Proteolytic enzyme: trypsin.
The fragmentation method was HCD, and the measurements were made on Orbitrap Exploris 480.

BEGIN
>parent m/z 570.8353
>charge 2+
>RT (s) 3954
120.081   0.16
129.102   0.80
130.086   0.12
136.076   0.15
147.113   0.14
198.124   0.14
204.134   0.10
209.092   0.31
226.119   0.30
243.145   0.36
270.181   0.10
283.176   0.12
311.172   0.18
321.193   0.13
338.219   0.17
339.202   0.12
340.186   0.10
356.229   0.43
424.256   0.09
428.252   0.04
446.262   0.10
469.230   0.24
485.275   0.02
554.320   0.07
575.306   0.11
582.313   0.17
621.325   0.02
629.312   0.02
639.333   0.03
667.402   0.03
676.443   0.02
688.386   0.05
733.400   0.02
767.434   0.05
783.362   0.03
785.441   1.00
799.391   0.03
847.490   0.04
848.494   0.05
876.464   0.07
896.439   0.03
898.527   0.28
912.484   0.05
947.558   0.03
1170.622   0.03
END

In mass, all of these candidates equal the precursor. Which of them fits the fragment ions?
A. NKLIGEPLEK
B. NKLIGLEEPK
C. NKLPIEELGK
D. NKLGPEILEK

C, peptide NKLPIEELGK. b and y ions that find a matching peak: 5 for A, 5 for B, 9 for C and 5 for D.

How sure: confident, 99%
Peak annotations: y1-18 129.10, y1-17 130.09, y1 147.11, y2 204.13, b2-17 226.12, b2 243.15, b3-18 338.22, b3-17 339.20, int PIE 340.19, b3 356.23, y4-18 428.25, y4 446.26, int PIEE 469.23, y5 575.31, int PIEEL 582.31, int PIEELG 639.33, y6 688.39, y7-18 767.43, y7 785.44, y8 898.53